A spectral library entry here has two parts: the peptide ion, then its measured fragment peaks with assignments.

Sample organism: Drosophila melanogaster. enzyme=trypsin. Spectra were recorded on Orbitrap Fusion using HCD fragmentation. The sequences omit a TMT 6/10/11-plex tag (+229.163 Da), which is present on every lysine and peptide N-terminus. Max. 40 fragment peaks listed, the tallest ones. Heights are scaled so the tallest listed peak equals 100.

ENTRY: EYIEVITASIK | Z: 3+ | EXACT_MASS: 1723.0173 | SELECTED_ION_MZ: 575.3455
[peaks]
[145.10]=6 <int. TA-CO>, [173.09]=4 <int. TA>, [173.13]=3 <int. SI-CO>, [185.16]=2, [197.13]=6 <int. IT-H2O>, [201.12]=2 <int. SI>
[215.14]=5 <int. IT>, [230.17]=14 <intact tag>, [242.11]=4 <int. TAS-H2O>, [260.12]=2 <int. TAS>, [296.20]=5, [331.22]=2 <a1>
[359.21]=8 <b1>, [376.27]=57 <y1>, [382.70]=3, [393.23]=7, [489.36]=24 <y2>, [494.28]=3 <a2>
[522.27]=20 <b2>, [539.30]=2, [539.81]=3, [558.38]=2 <y3-H2O>, [603.37]=15, [607.36]=4 <a3>
[629.42]=2 <y4-H2O>, [635.36]=25 <b3>, [647.43]=24 <y4>, [716.45]=4, [730.46]=3 <y5-H2O>, [736.41]=7 <a4>
[748.48]=25 <y5>, [764.40]=100 <b4>, [835.47]=5 <a5>, [861.56]=3 <y6>, [863.47]=55 <b5>, [918.51]=14
[976.55]=7 <b6>, [1059.59]=2 <b7-H2O>, [1060.59]=3 <b7-H2O 13C>, [1218.66]=2
Confidence in the match: 99%

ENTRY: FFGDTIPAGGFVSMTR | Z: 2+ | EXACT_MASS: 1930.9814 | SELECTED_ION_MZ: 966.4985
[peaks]
[120.08]=11 <F immonium>, [175.12]=25 <y1>, [188.16]=7, [226.12]=6 <int. PAG>, [230.17]=100 <intact tag>, [259.14]=11 <y2-NH3>
[283.14]=14 <int. PAGG>, [349.24]=35 <a1>, [377.24]=56 <b1>, [402.21]=18, [430.21]=19 <int. PAGGF>, [494.24]=9 <y4>
[496.31]=11 <a2>, [501.28]=8, [524.31]=19 <b2>, [529.28]=15 <int. PAGGFV>, [581.33]=9 <b3>, [616.31]=7
[696.35]=95 <b4>, [753.38]=12, [769.41]=10 <a5>, [779.39]=11 <b5-H2O>, [797.40]=61 <b5>, [854.42]=8 <y8>
[882.49]=16 <a6>, [892.48]=9 <b6-H2O>, [910.49]=48 <b6>, [1005.48]=13 <y10-NH3>, [1022.51]=73 <y10>, [1135.59]=14 <b9>
[1192.62]=11 <b10>, [1236.64]=45 <y12>, [1237.64]=47 <y12 13C>, [1408.69]=12 <y14>, [1409.69]=16 <y14 13C>, [1555.75]=13 <y15>
[1556.76]=22 <y15 13C>, [1703.83]=8, [1774.86]=16, [1775.86]=22
Confidence in the match: 99%

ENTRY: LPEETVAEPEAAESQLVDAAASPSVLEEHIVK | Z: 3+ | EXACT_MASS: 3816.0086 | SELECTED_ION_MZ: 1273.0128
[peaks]
[201.09]=8 <int. AE>, [216.10]=6 <int. SQ>, [227.10]=18 <int. PE>, [230.17]=19 <intact tag>, [298.14]=23 <int. AEP>, [315.26]=8 <a1>
[343.25]=21 <b1>, [356.14]=6 <int. PEE>, [369.18]=8 <int. PEAA>, [376.27]=17 <y1>, [440.75]=6, [449.76]=6
[475.34]=24 <y2>, [485.28]=7, [498.22]=16 <int. PEAAE>, [569.35]=6 <b3>, [588.43]=16 <y3>, [690.41]=5 <y10^2>
[698.39]=9 <b4>, [713.31]=5, [725.49]=23 <y4>, [792.39]=9, [799.44]=18 <b5>, [854.53]=12 <y5>
[870.51]=6 <a6>, [898.51]=30 <b6>, [905.47]=5, [969.54]=34 <b7>, [983.57]=8 <y6>, [1070.59]=9 <a8>
[1096.65]=10 <y7>, [1098.58]=100 <b8>, [1324.68]=8 <b10>, [1379.81]=21 <y10>, [1395.71]=8 <b11>, [1466.84]=6 <y11>
[1467.84]=6 <y11 13C>, [1537.87]=6 <y12>, [1538.88]=6 <y12 13C>, [1608.91]=5 <y13>
Confidence in the match: 99%

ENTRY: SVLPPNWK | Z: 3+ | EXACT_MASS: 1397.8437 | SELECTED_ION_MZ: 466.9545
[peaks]
[132.08]=1, [144.08]=1, [159.09]=10 <W immonium>, [184.11]=1 <int. PN-CO>, [195.11]=1 <int. PP>, [212.10]=6 <int. PN>
[230.17]=17 <intact tag>, [273.17]=4 <y2-NH3^2>, [289.21]=3 <a1>, [299.19]=1, [309.16]=5 <int. PPN>, [313.71]=1
[317.20]=21 <b1>, [370.26]=1, [376.27]=30 <y1>, [378.71]=3 <y4-NH3^2>, [386.26]=2, [387.23]=3 <y4^2>
[388.27]=17 <a2>, [398.26]=4 <b2-H2O>, [402.25]=2, [415.27]=1, [415.29]=4, [416.27]=71 <b2>
[427.24]=3 <y5-NH3^2>, [435.75]=4 <y5^2>, [485.36]=2, [501.36]=13 <a3>, [528.35]=2, [529.35]=100 <b3>
[545.33]=1 <y2-NH3>, [562.35]=25 <y2>, [642.34]=1, [659.37]=7 <y3-NH3>, [676.40]=17 <y3>, [687.36]=2
[756.42]=14 <y4-NH3>, [773.45]=18 <y4>, [837.50]=2 <b6>, [853.48]=1 <y5-NH3>
Confidence in the match: 99%

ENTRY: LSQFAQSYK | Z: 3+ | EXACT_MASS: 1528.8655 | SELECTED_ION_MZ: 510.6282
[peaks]
[120.08]=50 <F immonium>, [136.08]=10 <Y immonium>, [191.12]=2, [198.09]=3, [199.07]=2, [200.10]=3 <int. AQ>
[223.11]=5, [230.17]=21 <intact tag>, [256.67]=2, [270.17]=2 <y2^2>, [270.67]=4, [315.26]=4 <a1>
[343.25]=11 <b1>, [368.71]=5 <y4-H2O^2>, [376.28]=47 <y1>, [412.28]=6 <b2-H2O>, [429.30]=6, [430.29]=19 <b2>
[447.31]=11, [512.34]=2, [528.33]=2, [530.35]=16 <a3>, [539.34]=32 <y2>, [557.34]=2
[558.34]=100 <b3>, [608.36]=3 <y3-H2O>, [626.37]=47 <y3>, [660.39]=3, [677.42]=19 <a4>, [688.39]=3 <b4-NH3>
[705.41]=49 <b4>, [719.39]=3, [736.42]=5 <y4-H2O>, [737.40]=16 <y4-NH3>, [748.46]=5 <a5>, [754.43]=16 <y4>
[776.45]=17 <b5>, [790.43]=3, [825.47]=3 <y5>, [904.51]=2 <b6>
Confidence in the match: 99%